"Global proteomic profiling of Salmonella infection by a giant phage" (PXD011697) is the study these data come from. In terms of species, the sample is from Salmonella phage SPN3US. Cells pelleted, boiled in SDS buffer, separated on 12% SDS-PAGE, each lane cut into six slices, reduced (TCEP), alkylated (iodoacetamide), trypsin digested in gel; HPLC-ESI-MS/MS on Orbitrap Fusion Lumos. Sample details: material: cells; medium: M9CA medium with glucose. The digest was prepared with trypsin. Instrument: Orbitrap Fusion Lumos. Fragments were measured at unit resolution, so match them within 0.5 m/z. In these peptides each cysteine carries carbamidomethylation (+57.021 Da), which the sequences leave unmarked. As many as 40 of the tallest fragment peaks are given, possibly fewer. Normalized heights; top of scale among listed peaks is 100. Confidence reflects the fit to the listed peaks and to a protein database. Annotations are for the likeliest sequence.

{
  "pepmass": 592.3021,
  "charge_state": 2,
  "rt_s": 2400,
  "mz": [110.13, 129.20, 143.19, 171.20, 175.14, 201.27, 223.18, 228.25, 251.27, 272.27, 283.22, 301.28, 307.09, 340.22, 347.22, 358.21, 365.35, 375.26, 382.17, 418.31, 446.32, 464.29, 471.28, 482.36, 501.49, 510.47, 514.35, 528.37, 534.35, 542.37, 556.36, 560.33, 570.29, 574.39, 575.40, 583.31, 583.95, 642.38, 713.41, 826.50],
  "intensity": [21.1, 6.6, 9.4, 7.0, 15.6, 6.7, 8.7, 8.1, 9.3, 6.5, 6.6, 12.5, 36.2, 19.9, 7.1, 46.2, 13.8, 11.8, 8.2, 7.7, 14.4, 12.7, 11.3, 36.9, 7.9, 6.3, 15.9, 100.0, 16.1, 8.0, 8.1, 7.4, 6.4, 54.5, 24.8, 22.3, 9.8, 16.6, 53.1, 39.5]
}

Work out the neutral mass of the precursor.
1182.590 Da. Working: subtract the proton mass 1.00728 from the m/z, then multiply by 2.

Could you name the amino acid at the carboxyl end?
R = arginine.

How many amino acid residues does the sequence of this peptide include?
The peptide has 11 residues.

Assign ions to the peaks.
y7 713.41 | b3 358.21 | y8 826.50 | y9²⁺ 482.36 | p-H2O²⁺ 583.31 | imm(H) 110.13 | b3-H2O 340.22 | y6 642.38 | y5 514.35 | y1 175.14 | b4 471.28 | b5 542.37 | y2 272.27

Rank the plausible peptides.
GYHLAQGNAPR
Posterior probability: 0.99

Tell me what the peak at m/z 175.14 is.
m/z 175.14 = y1; the last residue (R), charge 1+.

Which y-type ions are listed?
y1, y2, y5, y6, y7, y8 and y9.